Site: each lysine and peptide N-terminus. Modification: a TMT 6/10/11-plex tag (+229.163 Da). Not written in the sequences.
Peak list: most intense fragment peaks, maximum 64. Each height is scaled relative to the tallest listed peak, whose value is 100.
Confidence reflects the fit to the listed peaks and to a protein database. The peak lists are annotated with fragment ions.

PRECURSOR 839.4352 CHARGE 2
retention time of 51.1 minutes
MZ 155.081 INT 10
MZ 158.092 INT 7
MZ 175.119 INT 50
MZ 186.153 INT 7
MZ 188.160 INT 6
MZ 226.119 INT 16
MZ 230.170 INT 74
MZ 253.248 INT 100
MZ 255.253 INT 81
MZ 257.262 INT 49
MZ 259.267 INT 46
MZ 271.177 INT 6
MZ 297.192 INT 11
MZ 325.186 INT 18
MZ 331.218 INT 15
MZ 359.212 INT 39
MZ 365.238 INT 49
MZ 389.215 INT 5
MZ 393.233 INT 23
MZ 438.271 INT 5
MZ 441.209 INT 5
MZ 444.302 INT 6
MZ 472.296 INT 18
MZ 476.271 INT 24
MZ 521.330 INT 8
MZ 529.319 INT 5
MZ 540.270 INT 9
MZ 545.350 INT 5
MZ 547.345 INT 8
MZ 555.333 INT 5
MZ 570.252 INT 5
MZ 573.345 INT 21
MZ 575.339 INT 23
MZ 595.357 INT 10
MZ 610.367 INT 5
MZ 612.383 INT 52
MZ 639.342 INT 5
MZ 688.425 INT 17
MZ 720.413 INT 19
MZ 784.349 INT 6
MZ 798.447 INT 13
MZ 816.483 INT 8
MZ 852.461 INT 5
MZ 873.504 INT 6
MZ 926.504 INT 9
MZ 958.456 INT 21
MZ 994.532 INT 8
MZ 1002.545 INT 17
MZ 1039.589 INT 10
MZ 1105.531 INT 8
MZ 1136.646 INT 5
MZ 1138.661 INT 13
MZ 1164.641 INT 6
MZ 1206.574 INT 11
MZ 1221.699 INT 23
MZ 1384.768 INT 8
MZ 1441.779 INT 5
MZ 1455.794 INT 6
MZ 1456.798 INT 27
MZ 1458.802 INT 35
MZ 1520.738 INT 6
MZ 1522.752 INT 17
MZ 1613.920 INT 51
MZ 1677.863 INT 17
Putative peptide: unassigned
Observed mass: 1676.856 Da

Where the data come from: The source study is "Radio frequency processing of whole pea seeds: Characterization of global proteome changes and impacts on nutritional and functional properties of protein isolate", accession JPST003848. The biological source of the sample is Lathyrus oleraceus subsp. oleraceus. Recorded for this sample: material: seed protein isolate. Proteolysis was carried out with trypsin. These spectra were measured on Q Exactive.